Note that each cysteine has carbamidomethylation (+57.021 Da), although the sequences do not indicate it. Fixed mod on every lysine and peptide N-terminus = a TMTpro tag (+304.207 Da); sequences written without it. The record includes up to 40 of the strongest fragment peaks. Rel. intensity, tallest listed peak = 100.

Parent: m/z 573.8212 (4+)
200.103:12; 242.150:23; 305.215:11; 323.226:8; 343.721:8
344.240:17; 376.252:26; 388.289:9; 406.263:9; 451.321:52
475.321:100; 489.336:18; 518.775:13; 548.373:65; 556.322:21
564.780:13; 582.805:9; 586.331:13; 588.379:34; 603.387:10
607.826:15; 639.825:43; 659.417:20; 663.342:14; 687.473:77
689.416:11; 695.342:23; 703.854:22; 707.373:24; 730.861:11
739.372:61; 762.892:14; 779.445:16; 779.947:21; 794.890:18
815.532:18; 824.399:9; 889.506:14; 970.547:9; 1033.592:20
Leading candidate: AVVLQAQNQM(ox)TEAHK, probability 99%
Modifications: oxidation on M10
Elemental formula: C86[13C]14H168N24[15N]4O30S
Calculated monoisotopic mass: 2291.2553 Da
Precursor error: +0.2 ppm
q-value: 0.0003
Species: Mus musculus
Residues whose order the peaks leave open: V3-L4, T11-E12
Peak assignments:
200.103:12 = QA internal; 242.150:23 = LQ internal; 305.215:11 = intact tag; 323.226:8 = unknown; 343.721:8 = unknown
344.240:17 = unknown; 376.252:26 = b1+; 388.289:9 = unknown; 406.263:9 = unknown; 451.321:52 = y1+
475.321:100 = b2+; 489.336:18 = unknown; 518.775:13 = y6++; 548.373:65 = unknown; 556.322:21 = unknown
564.780:13 = unknown; 582.805:9 = y7++; 586.331:13 = unknown; 588.379:34 = y2+; 603.387:10 = unknown
607.826:15 = y8-CH4SO++; 639.825:43 = y8++; 659.417:20 = y3+; 663.342:14 = unknown; 687.473:77 = b4+
689.416:11 = unknown; 695.342:23 = y9-NH3++; 703.854:22 = y9++; 707.373:24 = y10-CH4SO++; 730.861:11 = y10-NH3++
739.372:61 = y10++; 762.892:14 = unknown; 779.445:16 = unknown; 779.947:21 = unknown; 794.890:18 = y11-NH3++
815.532:18 = b5+; 824.399:9 = unknown; 889.506:14 = y5+; 970.547:9 = unknown; 1033.592:20 = unknown

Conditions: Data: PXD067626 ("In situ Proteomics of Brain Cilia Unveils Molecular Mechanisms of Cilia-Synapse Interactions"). The sample is from Mus musculus. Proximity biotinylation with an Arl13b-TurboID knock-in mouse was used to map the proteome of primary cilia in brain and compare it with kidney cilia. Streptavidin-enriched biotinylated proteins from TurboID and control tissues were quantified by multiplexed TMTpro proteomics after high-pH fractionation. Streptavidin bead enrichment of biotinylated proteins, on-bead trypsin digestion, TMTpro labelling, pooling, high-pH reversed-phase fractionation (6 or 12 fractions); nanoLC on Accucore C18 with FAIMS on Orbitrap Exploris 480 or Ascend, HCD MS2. The sample: extract: streptavidin-enriched biotinylated proteins; fraction: fraction 7. The digestion used trypsin. Fragment ions were generated by HCD.